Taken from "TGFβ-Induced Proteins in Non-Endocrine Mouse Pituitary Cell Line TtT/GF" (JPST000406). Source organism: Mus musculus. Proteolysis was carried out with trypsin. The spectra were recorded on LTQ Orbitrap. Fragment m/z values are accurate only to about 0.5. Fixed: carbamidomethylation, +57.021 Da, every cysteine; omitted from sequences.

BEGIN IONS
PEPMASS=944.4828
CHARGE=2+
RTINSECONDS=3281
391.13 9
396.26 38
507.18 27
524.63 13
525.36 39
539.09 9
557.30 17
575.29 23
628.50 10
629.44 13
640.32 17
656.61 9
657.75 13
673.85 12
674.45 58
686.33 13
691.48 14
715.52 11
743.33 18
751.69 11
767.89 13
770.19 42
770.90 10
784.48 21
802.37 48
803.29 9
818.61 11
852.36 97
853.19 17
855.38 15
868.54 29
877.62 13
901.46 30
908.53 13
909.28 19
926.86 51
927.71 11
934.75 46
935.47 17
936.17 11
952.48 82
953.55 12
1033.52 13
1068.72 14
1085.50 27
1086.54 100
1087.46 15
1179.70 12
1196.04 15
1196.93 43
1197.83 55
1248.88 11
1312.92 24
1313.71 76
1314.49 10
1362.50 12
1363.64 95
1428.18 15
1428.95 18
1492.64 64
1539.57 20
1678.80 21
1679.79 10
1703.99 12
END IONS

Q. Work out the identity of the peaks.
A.
  396.26 y3 +WGK[+6.0201]
  525.36 y4 +E
  640.32 y5 +D
  855.38 y7 +SQ
  952.48 y8 +P
  1086.54 y9 +K[+6.0201]
  1313.71 y11 +VQ
  1703.99 y14 +FQD
  852.36 y14++
  575.29 b5
  674.45 b6 +V
  802.37 b7 +Q
  1033.52 b9 +K[+6.0201]P
  1363.64 b12 +SQD
  1492.64 b13 +E
  1678.80 b14 +W
  868.54 b15++ +G
  507.18 y4-H2O
  557.30 b5-H2O
  784.48 b7-H2O
  908.53 a8
  803.29 b7 isotope
  953.55 y8 isotope
  1087.46 y9 isotope
  1679.79 b14 isotope

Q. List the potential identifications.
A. ALFQDVQK[+6.0201]PSQDEWGK[+6.0201] (0.99)

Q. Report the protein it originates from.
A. Ferritin light chain 1 (Ftl1, P29391), residues 77 to 92; number of other genes with the same peptide: 6.